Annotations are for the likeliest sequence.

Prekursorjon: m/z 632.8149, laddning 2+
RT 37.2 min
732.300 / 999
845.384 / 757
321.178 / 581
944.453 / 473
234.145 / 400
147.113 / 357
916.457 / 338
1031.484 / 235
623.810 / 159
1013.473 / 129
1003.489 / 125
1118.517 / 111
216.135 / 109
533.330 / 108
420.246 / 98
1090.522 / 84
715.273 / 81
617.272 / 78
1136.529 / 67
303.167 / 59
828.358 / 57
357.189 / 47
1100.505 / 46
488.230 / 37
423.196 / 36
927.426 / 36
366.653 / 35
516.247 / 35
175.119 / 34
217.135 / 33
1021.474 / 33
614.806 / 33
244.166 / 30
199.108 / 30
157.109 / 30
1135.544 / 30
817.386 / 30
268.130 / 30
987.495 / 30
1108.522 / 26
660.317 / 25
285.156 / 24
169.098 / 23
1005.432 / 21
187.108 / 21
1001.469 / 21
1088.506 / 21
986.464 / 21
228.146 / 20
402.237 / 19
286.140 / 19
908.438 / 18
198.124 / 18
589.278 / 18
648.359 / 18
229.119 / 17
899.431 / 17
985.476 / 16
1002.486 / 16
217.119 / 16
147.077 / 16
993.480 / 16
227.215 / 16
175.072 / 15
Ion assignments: y1 +K at 147.11 | y2 +S at 234.15 | y3 +S at 321.18 | y4 +V at 420.25 | y5 +L at 533.33 | y6 +D at 648.36 | y8 +ME at 908.44 | y10 +AE at 1108.52 | b2 +RA at 228.15 | b3 +E at 357.19 | b4 +M at 488.23 | b5 +E at 617.27 | b6 +D at 732.30 | b6++ at 366.65 | b7 +L at 845.38 | b7++ at 423.20 | b8 +V at 944.45 | b9 +S at 1031.48 | b9++ at 516.25 | b10 +S at 1118.52 | y2-H2O at 216.14 | y2-NH3 at 217.12 | y3-H2O at 303.17 | y4-H2O at 402.24 | b6-NH3 at 715.27 | b7-NH3 at 828.36 | b8-NH3 at 927.43 | b9-H2O at 1013.47 | b10-H2O at 1100.51 | a5 at 589.28 | a7 at 817.39 | a8 at 916.46 | a9 at 1003.49 | a10 at 1090.52 | prec-H2O++ at 623.81 | internal-SS-CO at 147.08 | internal-VS-H2O at 169.10 | internal-SS at 175.07 | internal-VS at 187.11 | internal-DL at 229.12
Interpretation: RAEMEDLVSSK (99%)
Calculated mass: 1263.6129 Da
Intensity explained: 90%
Backbone bonds with an ion: 10 of 10
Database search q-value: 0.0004

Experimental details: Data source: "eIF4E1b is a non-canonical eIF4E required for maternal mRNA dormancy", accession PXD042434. Source organism: Danio rerio. Proteins were digested with trypsin. Frag. method: HCD.